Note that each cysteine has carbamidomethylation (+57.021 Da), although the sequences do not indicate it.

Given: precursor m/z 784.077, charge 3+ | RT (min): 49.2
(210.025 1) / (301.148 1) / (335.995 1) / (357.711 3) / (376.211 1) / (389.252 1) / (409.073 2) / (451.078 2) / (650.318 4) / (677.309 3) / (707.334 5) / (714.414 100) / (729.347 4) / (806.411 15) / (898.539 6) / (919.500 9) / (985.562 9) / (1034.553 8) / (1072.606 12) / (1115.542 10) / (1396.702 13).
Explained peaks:
y6²⁺: 357.71
y3: 389.25
b7: 707.33
y6: 714.41
b8: 806.41
y8: 898.54
b9: 919.50
y9: 985.56
y10: 1072.61
Putative IDs: {"GQGVDHIVLGGMGGSSLAPEVITR": "90%"}
Mods: none
Backbone bonds with an ion: 8 of 23
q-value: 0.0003
From protein: PgiA protein (pgiA, A0AAI8ZIK9)
Observed mass: 2349.209 Da
Stretches of unproven order: G1-I7, G10-G14, L17-A18, P19-V21, I22-R24

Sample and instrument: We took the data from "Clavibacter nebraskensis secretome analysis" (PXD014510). The sample under study is from Clavibacter nebraskensis NCPPB 2581. Secretomes of a highly aggressive and a weakly aggressive Clavibacter nebraskensis strain were compared after growth in host (corn) and non-host (tomato) xylem sap. The design crosses two strains with two xylem sap media, with biological replicates, analysed by bottom-up proteomics. Sample conditions: material: bacterial secretome; strain: DOAB232 (weakly aggressive); medium: tomato xylem sap (non-host). Proteolytic enzyme: trypsin. Instrument of acquisition: Q Exactive.